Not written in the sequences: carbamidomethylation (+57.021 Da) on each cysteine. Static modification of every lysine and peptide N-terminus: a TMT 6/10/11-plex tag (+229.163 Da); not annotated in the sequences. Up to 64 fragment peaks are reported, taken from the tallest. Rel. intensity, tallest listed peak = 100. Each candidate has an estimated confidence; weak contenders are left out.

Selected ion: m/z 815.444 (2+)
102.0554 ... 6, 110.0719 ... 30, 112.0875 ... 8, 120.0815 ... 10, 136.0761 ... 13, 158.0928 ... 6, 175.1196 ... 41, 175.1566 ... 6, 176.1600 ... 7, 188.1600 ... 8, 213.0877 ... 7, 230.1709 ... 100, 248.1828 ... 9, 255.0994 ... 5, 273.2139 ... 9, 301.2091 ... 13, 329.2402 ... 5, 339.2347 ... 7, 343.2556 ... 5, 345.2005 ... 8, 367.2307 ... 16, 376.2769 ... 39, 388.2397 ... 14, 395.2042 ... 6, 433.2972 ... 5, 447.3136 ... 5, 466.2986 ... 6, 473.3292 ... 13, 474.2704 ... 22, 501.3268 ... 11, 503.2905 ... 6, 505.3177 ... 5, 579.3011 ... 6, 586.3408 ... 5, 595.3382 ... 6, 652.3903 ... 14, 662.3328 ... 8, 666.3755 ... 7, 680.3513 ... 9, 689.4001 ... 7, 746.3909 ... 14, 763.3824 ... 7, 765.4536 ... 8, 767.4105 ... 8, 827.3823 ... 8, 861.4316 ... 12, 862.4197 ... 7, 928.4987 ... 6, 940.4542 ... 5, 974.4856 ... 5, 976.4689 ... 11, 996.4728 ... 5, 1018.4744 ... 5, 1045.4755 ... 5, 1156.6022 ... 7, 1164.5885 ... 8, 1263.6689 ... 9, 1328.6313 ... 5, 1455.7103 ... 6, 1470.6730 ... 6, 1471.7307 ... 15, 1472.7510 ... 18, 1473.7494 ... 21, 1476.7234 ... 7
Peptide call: HVEAVYIDIADR
Chance of being right: 0.99
Other candidates: none found
Mods: only the fixed ones | Elemental formula: C70[13C]4H117N18[15N]O22 | Calculated monoisotopic mass: 1628.8725 Da | Matched intensity: 43% | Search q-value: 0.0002 | Precursor neutral mass: 1628.873 Da
Peak identities: 175.1196 is y(1), 474.2704 is y(4), 1164.5885 is y(10), 1263.6689 is y(11), 367.2307 is b(1), 466.2986 is b(2), 595.3382 is b(3), 666.3755 is b(4), 765.4536 is b(5), 928.4987 is b(6), 1156.6022 is b(8), 158.0928 is y(1)-NH3, 339.2347 is a(1), 102.0554 is imm. E, 110.0719 is imm. H, 112.0875 is imm. R-NH3, 136.0761 is imm. Y, 230.1709 is cleaved tag

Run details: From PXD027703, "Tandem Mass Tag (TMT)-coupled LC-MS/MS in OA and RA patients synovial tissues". organism=Homo sapiens. Sample details: run type: fraction series; material: synovial tissue; mixed groups: rheumatoid arthritis pools and osteoarthritis pools; extract: high pH reversed-phase peptide fraction. Cleaved with trypsin. MS2 spectra: HCD, acquired on Q Exactive.